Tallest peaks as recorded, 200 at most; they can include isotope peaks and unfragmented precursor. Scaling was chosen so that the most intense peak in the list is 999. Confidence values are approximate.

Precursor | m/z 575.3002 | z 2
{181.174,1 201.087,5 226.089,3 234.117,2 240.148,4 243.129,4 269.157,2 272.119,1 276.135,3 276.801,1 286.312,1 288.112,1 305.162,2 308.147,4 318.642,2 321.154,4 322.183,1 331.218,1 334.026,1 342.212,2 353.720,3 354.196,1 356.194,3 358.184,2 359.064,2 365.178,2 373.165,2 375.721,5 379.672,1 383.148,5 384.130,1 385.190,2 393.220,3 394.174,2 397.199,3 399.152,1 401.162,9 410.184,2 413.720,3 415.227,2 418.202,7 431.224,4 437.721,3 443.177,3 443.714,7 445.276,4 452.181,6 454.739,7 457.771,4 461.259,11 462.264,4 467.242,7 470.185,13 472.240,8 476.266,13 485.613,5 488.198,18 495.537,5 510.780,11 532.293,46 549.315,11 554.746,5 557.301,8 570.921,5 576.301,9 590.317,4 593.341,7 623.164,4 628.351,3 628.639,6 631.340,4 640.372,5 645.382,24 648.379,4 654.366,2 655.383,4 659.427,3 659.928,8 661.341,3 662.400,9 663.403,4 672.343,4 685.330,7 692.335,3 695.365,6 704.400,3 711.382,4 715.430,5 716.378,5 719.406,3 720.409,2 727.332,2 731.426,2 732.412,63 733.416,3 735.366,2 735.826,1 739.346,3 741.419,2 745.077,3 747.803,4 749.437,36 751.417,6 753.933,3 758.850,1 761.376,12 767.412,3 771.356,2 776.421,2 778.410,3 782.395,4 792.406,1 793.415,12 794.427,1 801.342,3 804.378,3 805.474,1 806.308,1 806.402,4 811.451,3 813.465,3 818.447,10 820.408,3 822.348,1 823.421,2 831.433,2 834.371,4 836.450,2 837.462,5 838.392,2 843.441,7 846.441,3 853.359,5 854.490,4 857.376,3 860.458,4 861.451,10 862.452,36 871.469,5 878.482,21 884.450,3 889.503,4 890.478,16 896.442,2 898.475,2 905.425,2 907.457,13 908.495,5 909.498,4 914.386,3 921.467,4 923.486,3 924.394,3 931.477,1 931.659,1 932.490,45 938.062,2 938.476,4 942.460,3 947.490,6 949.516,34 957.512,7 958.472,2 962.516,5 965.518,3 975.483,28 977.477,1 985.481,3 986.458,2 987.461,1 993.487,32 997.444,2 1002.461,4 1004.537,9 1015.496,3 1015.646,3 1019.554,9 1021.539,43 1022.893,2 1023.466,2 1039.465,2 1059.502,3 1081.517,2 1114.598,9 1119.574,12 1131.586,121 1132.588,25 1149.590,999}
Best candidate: EAAESIAFRR (confidence 99%)
Modified residues: none; Formula: C49H80N16O16; Calculated monoisotopic mass: 1148.5938 Da; Precursor mass error: -6.9 ppm; Cleavages seen: 7 of 9; From protein: Unconventional myosin-IXb (MYO9B, Q13459); Neutral mass: 1148.586 Da; Residues whose order the peaks leave open: I6-F8
Fragment annotation: y2 (331.218); y5 (662.400); y6 (749.437); y7 (878.482); y8 (949.516); y9²⁺ (510.780); b2 (201.087); b3 (272.119); b4 (401.162); b5 (488.198); b9 (975.483); y3-NH3 (461.259); y4-NH3 (532.293); y5-NH3 (645.382); y6-H2O (731.426); y6-NH3 (732.412); y7-NH3 (861.451); y8-NH3 (932.490); b5-H2O (470.185); a4 (373.165); a9 (947.490); p (1149.590); internal AES (288.112); y3-NH3 isotope (462.264); y5 isotope (663.403); y6-NH3 isotope (733.416)

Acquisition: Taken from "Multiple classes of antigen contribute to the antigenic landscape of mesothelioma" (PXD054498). Organism of origin: Homo sapiens. Experimental condition: material: pleural effusion cells; clinical group: epithelioid malignant pleural mesothelioma; extract: HLA class I peptides (W6/32 immunoprecipitation). The experiment did not involve protease digestion of the sample. Mass spectrometer used: Bruker Daltonics timsTOF series.